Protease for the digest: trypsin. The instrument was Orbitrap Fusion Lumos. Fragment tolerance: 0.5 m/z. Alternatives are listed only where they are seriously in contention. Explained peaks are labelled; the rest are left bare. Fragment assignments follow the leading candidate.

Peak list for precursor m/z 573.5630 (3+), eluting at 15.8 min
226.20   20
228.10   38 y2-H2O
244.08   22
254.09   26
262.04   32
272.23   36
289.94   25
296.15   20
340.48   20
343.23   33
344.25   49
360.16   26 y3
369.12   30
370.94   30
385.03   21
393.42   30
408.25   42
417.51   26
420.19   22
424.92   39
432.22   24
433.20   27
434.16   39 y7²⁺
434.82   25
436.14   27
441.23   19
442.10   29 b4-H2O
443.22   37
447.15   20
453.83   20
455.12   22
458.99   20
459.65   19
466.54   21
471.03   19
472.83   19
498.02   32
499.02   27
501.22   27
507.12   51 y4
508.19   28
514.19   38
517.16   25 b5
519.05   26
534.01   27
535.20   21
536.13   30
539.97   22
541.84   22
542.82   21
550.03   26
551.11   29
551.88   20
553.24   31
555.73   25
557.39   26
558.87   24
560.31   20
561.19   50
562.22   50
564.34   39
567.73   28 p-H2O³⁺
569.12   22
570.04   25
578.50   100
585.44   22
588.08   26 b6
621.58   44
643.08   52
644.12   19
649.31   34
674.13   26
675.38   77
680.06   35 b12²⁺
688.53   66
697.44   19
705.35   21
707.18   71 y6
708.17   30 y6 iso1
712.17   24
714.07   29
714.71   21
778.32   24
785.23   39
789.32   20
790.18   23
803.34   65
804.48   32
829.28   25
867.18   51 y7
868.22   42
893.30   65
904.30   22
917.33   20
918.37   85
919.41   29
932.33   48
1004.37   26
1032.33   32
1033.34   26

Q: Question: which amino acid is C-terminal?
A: Arginine, symbol R.

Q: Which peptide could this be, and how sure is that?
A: ESDQGAYTC[+57.0215]EAM[+15.9949]NAR
Posterior probability: 0.99

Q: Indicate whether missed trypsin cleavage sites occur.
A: No missed sites.